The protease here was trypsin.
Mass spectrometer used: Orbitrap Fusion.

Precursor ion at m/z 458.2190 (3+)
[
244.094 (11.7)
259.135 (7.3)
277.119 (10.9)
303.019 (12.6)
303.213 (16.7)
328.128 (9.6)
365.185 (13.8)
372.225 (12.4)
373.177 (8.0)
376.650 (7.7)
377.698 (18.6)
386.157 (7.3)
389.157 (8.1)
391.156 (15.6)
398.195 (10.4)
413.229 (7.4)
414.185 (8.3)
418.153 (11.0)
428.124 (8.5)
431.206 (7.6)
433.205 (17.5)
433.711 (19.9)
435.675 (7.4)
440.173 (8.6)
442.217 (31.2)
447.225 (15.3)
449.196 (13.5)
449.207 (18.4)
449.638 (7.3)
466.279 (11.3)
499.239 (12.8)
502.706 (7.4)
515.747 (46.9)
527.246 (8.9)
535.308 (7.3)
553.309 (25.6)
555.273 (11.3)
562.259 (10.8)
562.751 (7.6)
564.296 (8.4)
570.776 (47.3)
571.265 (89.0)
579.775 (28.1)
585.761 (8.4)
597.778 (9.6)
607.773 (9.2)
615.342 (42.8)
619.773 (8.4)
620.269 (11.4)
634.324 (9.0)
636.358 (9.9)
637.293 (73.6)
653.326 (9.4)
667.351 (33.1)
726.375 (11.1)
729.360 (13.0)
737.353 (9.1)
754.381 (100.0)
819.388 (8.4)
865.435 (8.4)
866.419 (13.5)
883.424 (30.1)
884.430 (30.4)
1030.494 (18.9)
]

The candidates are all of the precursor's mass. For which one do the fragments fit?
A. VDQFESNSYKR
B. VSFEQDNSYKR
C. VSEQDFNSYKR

Choose A, VDQFESNSYKR. How many b and y ions does each candidate match? 12 for A, 5 for B and 5 for C.

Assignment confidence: very high
Marked peaks: internal DQ at 244.094; internal FE at 277.119; y2 at 303.213; y6++ at 377.698; internal ESNS at 418.153; y7-H2O++ at 433.205; y7-NH3++ at 433.711; y7++ at 442.217; y3 at 466.279; y8++ at 515.747; y4-H2O at 535.308; y4 at 553.309; y9-H2O++ at 570.776; y9-NH3++ at 571.265; y9++ at 579.775; y10++ at 637.293; y5 at 667.351; y6-NH3 at 737.353; y6 at 754.381; y7 at 883.424; y7 M+1 at 884.430; y8 at 1030.494